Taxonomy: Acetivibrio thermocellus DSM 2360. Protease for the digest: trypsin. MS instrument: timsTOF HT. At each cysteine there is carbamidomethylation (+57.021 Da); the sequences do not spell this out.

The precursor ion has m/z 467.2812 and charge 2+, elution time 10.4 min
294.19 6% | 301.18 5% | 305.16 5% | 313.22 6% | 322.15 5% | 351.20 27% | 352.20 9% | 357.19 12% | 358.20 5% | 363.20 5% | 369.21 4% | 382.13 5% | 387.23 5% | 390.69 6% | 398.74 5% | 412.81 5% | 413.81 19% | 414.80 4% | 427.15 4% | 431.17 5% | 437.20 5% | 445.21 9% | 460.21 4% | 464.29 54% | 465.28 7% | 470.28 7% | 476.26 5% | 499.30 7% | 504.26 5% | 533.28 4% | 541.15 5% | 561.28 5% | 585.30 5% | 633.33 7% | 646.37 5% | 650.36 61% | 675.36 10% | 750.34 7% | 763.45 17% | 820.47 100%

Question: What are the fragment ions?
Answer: y2 = 294.19, y3 = 351.20, int. GLW = 357.19, y4 = 464.29, b4 = 470.28, int. WIGF = 504.26, y5-NH3 = 633.33, y5 = 650.36, y6 = 763.45, y7 = 820.47

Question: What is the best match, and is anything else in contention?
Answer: IGLWIGFK 99%

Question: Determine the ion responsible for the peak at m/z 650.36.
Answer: The ion at m/z 650.36 is y5, corresponding to the last 5 residues (WIGFK), charge 1+.

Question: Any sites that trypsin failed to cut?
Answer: No.

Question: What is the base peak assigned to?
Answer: The ion y7 gives the peak at m/z 820.47; it corresponds to the last 7 residues (GLWIGFK), charge 1+.